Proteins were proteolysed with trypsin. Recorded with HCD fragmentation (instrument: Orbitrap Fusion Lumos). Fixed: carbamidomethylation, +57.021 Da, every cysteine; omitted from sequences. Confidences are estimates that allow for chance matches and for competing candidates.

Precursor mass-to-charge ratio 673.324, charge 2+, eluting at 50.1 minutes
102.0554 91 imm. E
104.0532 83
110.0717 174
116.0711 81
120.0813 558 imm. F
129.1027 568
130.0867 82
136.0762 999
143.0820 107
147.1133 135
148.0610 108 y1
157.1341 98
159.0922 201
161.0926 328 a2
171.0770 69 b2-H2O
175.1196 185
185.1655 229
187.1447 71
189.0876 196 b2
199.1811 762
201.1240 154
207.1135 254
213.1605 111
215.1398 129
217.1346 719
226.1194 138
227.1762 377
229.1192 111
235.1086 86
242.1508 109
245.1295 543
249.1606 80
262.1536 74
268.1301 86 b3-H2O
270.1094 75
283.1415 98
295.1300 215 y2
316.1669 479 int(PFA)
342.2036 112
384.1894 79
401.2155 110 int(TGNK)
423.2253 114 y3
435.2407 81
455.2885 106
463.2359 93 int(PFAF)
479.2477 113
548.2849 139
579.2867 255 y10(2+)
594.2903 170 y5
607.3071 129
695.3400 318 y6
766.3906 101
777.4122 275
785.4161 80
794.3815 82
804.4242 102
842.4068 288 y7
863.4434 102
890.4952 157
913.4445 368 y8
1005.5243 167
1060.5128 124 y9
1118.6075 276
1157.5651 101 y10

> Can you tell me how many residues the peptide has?
The peptide is 12 residues long.

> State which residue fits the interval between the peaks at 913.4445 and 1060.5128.
That is a gap of 147.0683, so it matches phenylalanine (F) (residue mass 147.0684).

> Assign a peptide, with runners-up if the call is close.
TSPFAFTGNKFE
Reliability: firm, 99%
Other possibilities: none close